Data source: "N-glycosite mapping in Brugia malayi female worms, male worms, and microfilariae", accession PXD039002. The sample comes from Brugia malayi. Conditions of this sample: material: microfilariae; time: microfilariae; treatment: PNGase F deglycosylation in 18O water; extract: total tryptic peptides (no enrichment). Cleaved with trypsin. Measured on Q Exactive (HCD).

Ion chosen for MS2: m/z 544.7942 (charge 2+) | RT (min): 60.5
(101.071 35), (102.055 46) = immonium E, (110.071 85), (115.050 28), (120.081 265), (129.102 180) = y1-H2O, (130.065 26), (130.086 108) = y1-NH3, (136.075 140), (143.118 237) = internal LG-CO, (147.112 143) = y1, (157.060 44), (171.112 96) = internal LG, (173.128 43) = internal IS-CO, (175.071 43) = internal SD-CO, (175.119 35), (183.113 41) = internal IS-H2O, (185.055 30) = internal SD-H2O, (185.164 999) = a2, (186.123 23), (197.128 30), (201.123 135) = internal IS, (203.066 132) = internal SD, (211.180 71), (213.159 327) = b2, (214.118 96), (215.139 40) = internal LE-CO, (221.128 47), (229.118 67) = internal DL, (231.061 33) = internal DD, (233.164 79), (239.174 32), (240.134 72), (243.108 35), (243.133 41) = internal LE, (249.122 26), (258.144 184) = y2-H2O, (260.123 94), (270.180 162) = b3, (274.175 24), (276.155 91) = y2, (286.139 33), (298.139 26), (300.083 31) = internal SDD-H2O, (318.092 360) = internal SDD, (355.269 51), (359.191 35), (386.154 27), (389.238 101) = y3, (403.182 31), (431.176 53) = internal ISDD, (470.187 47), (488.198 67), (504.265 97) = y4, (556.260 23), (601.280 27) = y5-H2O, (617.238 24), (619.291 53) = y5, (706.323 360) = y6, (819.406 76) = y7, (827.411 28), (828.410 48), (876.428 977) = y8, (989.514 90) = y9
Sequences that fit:
  VLGISDDLEK, confident, 99%
Formula: C47H81N11O18
Precursor mass error: -2.1 ppm
Backbone bonds with an ion: 9 of 9
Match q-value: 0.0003
Source protein: Bm3368, isoform a (Bm3368, A0A0J9XWM0)
Protein positions: 784-793
Neutral mass: 1087.574 Da